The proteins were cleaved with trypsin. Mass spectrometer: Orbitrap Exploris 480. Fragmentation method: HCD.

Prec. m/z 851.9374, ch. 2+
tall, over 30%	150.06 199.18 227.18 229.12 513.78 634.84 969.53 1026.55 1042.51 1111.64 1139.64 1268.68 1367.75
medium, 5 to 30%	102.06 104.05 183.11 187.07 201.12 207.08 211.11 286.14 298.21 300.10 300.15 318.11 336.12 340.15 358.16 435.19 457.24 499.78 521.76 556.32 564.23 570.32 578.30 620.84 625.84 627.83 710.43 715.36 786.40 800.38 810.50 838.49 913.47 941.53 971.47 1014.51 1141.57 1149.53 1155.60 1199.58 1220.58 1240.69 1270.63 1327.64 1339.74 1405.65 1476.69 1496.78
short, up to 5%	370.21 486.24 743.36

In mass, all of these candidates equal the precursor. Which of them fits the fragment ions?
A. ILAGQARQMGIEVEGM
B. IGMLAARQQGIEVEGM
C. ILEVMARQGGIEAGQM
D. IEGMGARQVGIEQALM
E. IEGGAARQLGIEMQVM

Pick A, ILAGQARQMGIEVEGM.

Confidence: firm, 99%
Fragment matches: imm(E) (102.06) | imm(M) (104.05) | y1 (150.06) | int EG (187.07) | a2 (199.18) | int EV-CO (201.12) | y2 (207.08) | int EV-H2O (211.11) | b2 (227.18) | int EV (229.12) | int VEG (286.14) | b3 (298.21) | y3-H2O (318.11) | y3 (336.12) | int EVE-H2O (340.15) | int EVE (358.16) | int LAGQ (370.21) | y4 (435.19) | b10²⁺ (513.78) | y5 (564.23) | b11²⁺ (570.32) | b12-H2O²⁺ (625.84) | b12²⁺ (634.84) | b7 (710.43) | a8 (810.50) | b8 (838.49) | a9 (941.53) | b9 (969.53) | b10 (1026.55) | a11 (1111.64) | b11 (1139.64) | y11 (1220.58) | a12 (1240.69) | b12 (1268.68) | b13 (1367.75) | y13 (1405.65) | y14 (1476.69) | b14 (1496.78)